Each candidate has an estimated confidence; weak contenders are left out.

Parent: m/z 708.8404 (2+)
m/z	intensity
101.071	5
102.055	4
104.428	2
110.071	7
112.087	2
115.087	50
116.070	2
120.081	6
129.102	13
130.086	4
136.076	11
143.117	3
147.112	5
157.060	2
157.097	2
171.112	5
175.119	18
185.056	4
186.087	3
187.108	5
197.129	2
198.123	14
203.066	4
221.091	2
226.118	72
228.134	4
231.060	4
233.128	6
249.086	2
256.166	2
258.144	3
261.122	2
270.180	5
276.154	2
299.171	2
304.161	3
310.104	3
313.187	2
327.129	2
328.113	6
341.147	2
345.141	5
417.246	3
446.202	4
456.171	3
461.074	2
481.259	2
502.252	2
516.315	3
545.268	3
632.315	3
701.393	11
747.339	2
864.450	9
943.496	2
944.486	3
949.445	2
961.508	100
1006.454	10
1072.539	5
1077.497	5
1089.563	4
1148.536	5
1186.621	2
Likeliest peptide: DDPQPYGQVLER
Estimated probability: 99%
Modifications: none | Mass error: -1.3 ppm | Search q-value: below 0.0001 | From protein: serine O-acetyltransferase (L490_1583, A0ABR4RDJ3) | Location: 107-118 | Observed mass: 1415.666 Da | Order taken from the database: G7-Q8
Matched peaks:
y1	175.119
y2	304.161
y3	417.246
y4	516.315
y6	701.393
y7	864.450
y8	961.508
y8++	481.259
y9	1089.563
y10	1186.621
b2	231.060
b3	328.113
b4	456.171
y8-H2O	943.496
y8-NH3	944.486
y9-NH3	1072.539
b3-H2O	310.104
a2	203.066
DPQ internal	341.147
QPYG internal	446.202
PYGQV internal	545.268
imm(Q)	101.071
imm(E)	102.055
imm(R-NH3)	112.087
imm(Y)	136.076
Likely also present: LGVAAGTTDEAWAR [z=2] - b2 171.112, b3 270.180, y5 632.315, y6 747.339, y9 1006.454, y10 1077.497, y11 1148.536

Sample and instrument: This one is from Bordetella bronchiseptica. Sample details: material: cells; medium: Stainer-Scholte medium. The enzyme used for digestion was trypsin. The spectra were recorded on Q Exactive.